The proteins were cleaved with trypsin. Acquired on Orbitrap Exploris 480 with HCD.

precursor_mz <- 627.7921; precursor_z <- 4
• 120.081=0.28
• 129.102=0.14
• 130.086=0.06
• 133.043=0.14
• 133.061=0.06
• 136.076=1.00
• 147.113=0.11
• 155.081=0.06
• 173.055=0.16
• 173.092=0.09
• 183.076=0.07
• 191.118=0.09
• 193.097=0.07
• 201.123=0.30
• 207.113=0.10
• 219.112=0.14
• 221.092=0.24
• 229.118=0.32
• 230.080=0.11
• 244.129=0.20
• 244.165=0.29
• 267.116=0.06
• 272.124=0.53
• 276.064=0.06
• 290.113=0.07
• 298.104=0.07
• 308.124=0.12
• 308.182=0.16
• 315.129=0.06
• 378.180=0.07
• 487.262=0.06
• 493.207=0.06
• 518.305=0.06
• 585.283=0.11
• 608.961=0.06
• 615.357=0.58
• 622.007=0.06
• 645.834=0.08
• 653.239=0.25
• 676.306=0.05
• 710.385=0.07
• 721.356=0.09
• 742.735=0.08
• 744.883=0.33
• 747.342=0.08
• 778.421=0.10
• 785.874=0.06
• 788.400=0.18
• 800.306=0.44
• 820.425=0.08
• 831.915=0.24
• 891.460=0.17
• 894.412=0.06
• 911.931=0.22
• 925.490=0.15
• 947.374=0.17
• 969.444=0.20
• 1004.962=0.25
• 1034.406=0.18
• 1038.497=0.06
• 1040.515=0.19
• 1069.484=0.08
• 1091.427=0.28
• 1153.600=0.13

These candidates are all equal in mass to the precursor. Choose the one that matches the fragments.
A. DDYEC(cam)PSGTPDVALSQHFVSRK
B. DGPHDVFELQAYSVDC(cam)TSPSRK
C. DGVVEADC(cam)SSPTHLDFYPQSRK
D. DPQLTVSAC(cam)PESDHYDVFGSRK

C = DGVVEADC(cam)SSPTHLDFYPQSRK.

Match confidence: confident
What each peak is:
  136.076 immonium Y
  615.357 y5
  272.124 b3
  744.883 y12 2+
  229.118 VE internal
  201.123 VE-CO internal
  120.081 immonium F
  1004.962 y17 2+
  831.915 y14 2+
  911.931 y15 2+
  969.444 y16 2+
  244.129 a3
  1040.515 y8
  788.400 y13 2+
  173.055 b2
  308.182 y5 2+
  925.490 y7
  129.102 y1-H2O
  133.043 immonium C(cam)
  1153.600 y9
  147.113 y1
  778.421 y6
  645.834 y10 2+
  1069.484 y18 2+
  130.086 y1-NH3
  518.305 y4
  276.064 DC(cam) internal